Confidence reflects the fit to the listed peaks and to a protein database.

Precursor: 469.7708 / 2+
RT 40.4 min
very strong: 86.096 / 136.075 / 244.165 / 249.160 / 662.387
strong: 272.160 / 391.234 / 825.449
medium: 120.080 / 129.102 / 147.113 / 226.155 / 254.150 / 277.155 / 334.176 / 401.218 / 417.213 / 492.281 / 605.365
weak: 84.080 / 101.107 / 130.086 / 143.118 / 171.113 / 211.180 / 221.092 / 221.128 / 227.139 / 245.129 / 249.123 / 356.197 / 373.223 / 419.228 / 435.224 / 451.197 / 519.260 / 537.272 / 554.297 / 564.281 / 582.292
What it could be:
1) IYGITFPK - confident
PTMs: none; Formula: C47H71N9O11; Monoisotopic mass: 937.5273 Da; Precursor mass error: -0.3 ppm; Intensity explained: 94%; Backbone bonds with an ion: 7 of 7; Protein: Threonine--tRNA ligase (thrS, A0A0S3UHV0); Position in protein: 219-226; Organism: Prevotella intermedia; Precursor neutral mass: 937.527 Da; Order taken from the database: none
Annotation:
- 147.11: y1
- 244.17: y2
- 391.23: y3
- 492.28: y4
- 605.37: y5
- 662.39: y6
- 825.45: y7
- 277.16: b2
- 334.18: b3
- 129.10: y1-18
- 130.09: y1-17
- 226.16: y2-18
- 227.14: y2-17
- 373.22: y3-18
- 249.16: a2
- 143.12: int. GI-28
- 171.11: int. GI
- 221.09: int. YG
- 221.13: int. TF-28
- 245.13: int. FP
- 249.12: int. TF
- 254.15: int. GIT-18
- 272.16: int. GIT
- 419.23: int. GITF
- 435.22: int. YGIT
- 84.08: immonium K-17
- 86.10: immonium L/I
- 101.11: immonium K
- 120.08: immonium F
- 136.08: immonium Y

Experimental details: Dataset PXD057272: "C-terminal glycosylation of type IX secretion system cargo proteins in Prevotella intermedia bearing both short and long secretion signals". The sample under study is from Prevotella intermedia ATCC 25611 = DSM 20706. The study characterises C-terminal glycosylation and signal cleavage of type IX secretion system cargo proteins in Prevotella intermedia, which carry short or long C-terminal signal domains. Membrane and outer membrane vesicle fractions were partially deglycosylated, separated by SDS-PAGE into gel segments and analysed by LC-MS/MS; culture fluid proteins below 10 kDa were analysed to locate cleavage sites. Experimental condition: strain: ATCC 25611; medium: brain-heart infusion and tryptic soy broth with hemin, vitamin K and cysteine; time: 24 h growth. Protein digestion was performed with trypsin. What were the spectra measured on? Orbitrap Fusion Lumos.